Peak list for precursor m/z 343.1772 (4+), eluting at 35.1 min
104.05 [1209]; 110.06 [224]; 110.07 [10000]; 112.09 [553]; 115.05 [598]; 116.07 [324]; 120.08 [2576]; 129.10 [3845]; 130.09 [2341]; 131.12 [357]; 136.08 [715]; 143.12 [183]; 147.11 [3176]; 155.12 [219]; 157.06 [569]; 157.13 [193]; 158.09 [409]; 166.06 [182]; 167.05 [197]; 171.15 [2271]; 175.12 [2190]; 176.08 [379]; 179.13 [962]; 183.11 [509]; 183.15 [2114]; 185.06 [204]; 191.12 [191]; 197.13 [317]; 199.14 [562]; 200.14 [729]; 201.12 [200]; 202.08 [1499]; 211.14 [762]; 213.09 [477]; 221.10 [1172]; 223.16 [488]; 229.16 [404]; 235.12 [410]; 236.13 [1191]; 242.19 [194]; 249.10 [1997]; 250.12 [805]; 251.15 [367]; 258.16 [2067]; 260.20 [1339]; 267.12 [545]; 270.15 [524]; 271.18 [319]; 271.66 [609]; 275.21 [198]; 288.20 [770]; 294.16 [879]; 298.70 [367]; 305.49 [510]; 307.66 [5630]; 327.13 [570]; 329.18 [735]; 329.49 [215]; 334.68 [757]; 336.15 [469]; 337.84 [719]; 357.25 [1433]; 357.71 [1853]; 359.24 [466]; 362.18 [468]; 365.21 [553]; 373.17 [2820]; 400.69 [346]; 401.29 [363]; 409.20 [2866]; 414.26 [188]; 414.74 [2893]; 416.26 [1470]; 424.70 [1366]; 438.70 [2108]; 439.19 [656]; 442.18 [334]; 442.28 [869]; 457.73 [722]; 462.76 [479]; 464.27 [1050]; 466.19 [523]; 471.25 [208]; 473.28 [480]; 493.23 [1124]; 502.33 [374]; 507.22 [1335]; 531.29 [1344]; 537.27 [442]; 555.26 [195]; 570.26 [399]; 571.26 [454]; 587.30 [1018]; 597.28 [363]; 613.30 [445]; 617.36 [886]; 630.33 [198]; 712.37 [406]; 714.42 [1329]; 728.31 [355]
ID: RRGEDMMHPLK (confidence 0.99)
Molecular formula: C56H96N20O16S2
Monoisotopic mass: 1368.6755 Da
Precursor mass error: +3.1 ppm
Bonds covered: 6 of 10
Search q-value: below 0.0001
Precursor neutral mass: 1368.680 Da
Order taken from the database: R1-D5
Peak identities: imm. H = 110.07, b5^2 = 307.66, y1-H2O = 129.10, y1 = 147.11, b6^2 = 373.17, y1-NH3 = 130.09, b7^2 = 438.70, y3 = 357.25, y2 = 260.20, b8^2 = 507.22, imm. M = 104.05, y3^2 = 179.13, imm. R-NH3 = 112.09, b5-NH3 = 597.28, b6-NH3 = 728.31, y2-H2O = 242.19

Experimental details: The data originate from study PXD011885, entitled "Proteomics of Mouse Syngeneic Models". Sample origin: Mus musculus. Cleaved with trypsin. MS/MS on Q Exactive, fragmentation by HCD.